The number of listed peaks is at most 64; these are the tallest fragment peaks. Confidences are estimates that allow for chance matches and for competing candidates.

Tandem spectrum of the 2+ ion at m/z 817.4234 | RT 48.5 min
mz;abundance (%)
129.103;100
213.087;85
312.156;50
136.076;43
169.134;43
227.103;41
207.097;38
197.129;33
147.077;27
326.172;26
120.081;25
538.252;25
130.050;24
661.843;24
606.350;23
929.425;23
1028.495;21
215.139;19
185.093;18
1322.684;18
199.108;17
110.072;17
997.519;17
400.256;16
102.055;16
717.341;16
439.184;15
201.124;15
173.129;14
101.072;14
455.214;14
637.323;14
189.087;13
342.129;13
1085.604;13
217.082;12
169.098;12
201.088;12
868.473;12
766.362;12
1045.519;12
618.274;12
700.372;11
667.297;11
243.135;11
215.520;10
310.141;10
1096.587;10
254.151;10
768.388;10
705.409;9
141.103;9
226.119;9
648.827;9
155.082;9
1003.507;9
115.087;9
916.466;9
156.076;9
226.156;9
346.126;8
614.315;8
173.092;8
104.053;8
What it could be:
1. VPDPEVEYVKASITS, probability 0.99
Modifications: none; Chemical formula: C73H116N16O26; Calculated mass: 1632.8247 Da; Intensity explained: 49%; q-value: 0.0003; Order taken from the database: V1-P2, P4-E5, K10-A11, S12-I13, T14-S15
Annotation:
b3	312.156
immonium Y	136.076
a2	169.134
y2	207.097
b2	197.129
PEV internal	326.172
b5	538.252
y12^2	661.843
y6	606.350
b8	929.425
b9	1028.495
y12	1322.684
y9	997.519
KASI internal	400.256
immonium E	102.055
PEVEYV internal	717.341
PDPE internal	439.184
PEVE internal	455.214
b6	637.323
y2-H2O	189.087
DPE internal	342.129
y8	868.473
b7	766.362
PEVEY internal	618.274
PDPEVE internal	667.297
PDP internal	310.141
y10	1096.587
y7	705.409
b12-H2O^2	648.827
b11^2	614.315

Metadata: The biological source of the sample is Siniperca chuatsi. Recorded for this sample: material: fermented fish (Chouguiyu); treatment: spontaneous fermentation; time: 8 days fermentation; extract: peptide extract (0.01 M HCl, ethanol deproteinised). No protease digestion was performed before the peptides were measured. Spectra were recorded on Q Exactive HF using HCD fragmentation.